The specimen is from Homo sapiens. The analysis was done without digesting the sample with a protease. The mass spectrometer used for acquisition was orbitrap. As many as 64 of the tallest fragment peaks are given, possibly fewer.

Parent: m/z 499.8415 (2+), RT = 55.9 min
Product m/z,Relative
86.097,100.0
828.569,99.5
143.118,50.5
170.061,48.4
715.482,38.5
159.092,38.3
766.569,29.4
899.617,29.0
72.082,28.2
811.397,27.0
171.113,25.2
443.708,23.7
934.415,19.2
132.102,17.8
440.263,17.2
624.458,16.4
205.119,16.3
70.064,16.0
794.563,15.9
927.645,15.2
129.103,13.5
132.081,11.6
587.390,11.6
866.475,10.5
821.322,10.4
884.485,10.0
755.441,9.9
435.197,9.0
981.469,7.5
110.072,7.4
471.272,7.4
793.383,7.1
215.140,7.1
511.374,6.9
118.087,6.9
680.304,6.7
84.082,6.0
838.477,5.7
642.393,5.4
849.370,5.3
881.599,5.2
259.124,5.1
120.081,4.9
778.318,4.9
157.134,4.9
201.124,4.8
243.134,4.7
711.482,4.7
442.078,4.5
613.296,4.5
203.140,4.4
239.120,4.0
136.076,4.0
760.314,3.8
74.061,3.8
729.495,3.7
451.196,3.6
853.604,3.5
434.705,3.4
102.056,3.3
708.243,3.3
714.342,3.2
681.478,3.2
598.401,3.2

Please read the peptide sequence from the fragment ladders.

The neutral mass calculated from the precursor m/z 499.8415 and charge 2+ is 997.668 Da.

Starting from water plus a proton (19.018), the y series reads from the C-terminus:
y1 118.087: +99.069 = V
y2 205.119: +87.032 = S
y 587.390: +382.271 = an unread stretch
y 715.482: +128.092 = K
y 828.569: +113.087 = L/I
y 927.645: +99.076 = V
From the end of the y ladder to the whole peptide (MH+): 71.03 = A

b ions, from the N-terminus, starting at a proton (1.007):
b2 171.113: +170.106 = tentatively A + V, or G + L/I, order unknown
b 681.478: +510.365 = an unread stretch
b 794.563: +113.085 = L/I
b 881.599: +87.036 = S
Taking water and the last b ion from MH+ leaves 99.07 = V

b 681.478 plus y 587.390 differs from the neutral mass plus two protons by 269.18 = tentatively L/I + R, order unknown

Putting the steps together: AVLK[269.18 Da]LSV. This is not a full sequence. Each L may be isoleucine.

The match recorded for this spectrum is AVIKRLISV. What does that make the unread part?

269.18: RL, 269.185 by calculation
Its calculated mass is 997.665 Da, and the precursor gives 997.668.

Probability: 99%
Interpreted peaks: 118.087 y1; 205.119 y2; 587.390 y5; 715.482 y6; 828.569 y7; 927.645 y8; 171.113 b2; 681.478 b6; 794.563 b7; 881.599 b8; 143.118 a2; 766.569 a7; 853.604 a8; 201.124 internal-IS; 511.374 internal-IKRL; 72.082 Imm-V; 84.082 Imm-K-NH3; 86.097 Imm-L/I